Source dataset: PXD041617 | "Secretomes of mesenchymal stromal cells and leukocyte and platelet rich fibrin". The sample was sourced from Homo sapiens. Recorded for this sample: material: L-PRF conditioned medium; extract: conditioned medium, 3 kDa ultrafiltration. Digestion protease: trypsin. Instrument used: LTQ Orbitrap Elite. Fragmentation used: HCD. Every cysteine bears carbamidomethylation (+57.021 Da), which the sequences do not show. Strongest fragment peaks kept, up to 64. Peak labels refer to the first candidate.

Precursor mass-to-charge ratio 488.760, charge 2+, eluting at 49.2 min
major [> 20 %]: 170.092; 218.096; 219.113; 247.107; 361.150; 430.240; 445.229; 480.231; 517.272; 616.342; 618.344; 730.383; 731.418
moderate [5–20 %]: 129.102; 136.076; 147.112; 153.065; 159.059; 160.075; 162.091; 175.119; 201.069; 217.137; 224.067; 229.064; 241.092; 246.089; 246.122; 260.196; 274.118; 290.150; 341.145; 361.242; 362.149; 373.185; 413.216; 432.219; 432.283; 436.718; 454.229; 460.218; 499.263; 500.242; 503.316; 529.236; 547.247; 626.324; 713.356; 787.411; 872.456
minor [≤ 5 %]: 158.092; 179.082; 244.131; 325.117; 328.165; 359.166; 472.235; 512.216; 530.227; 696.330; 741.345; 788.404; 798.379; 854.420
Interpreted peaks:
147.112: y1
260.196: y2
361.242: y3
432.283: y4
503.316: y5
618.344: y6
246.089: b2
129.102: y1-H2O
229.064: b2-NH3
218.096: a2
Top candidate: NMIDAATLK [98%]
Calculated monoisotopic mass: 975.5059 Da | Share of listed intensity explained: 13% | Bond coverage: 7 of 8 | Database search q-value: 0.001 | Protein match: Fibrinogen gamma chain (FGG, P02679) | Precursor neutral mass: 975.505 Da | Specificity: one end was not made by the enzyme | Order not shown by the fragments: N1-M2